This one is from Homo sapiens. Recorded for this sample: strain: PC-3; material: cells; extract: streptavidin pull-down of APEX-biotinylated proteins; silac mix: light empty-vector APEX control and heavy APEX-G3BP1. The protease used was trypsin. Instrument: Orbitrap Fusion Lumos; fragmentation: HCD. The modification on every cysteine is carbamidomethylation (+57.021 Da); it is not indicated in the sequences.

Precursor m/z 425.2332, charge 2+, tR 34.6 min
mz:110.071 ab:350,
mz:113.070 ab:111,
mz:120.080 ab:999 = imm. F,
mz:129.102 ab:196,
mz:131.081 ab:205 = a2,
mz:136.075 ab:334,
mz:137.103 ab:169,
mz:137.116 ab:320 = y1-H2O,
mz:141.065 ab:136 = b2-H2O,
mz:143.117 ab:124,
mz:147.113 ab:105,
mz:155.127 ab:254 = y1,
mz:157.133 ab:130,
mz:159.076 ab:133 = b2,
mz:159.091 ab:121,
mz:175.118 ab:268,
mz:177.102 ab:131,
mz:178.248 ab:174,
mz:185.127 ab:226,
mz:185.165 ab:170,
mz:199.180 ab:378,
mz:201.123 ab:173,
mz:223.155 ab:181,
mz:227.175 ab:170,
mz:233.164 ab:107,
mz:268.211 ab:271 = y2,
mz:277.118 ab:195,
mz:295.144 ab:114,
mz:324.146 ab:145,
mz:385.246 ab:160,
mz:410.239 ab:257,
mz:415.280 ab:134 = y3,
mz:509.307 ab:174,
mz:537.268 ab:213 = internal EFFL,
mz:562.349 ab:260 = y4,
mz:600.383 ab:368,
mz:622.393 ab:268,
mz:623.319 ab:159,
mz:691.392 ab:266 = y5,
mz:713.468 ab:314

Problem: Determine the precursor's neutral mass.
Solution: 848.452 Da [(m/z − 1.00728) × 2].

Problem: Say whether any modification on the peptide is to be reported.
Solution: Yes, it bears a heavy SILAC label on K7.

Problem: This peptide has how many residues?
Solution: Length: 7 residues.

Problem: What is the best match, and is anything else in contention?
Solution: GTEFFLK[+8.0142]
Estimated probability: 99%
Lower-ranked matches: n/a

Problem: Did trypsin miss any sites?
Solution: Zero.

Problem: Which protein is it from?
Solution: Nucleus accumbens-associated protein 1 (NACC1, Q96RE7), residues 116 to 122.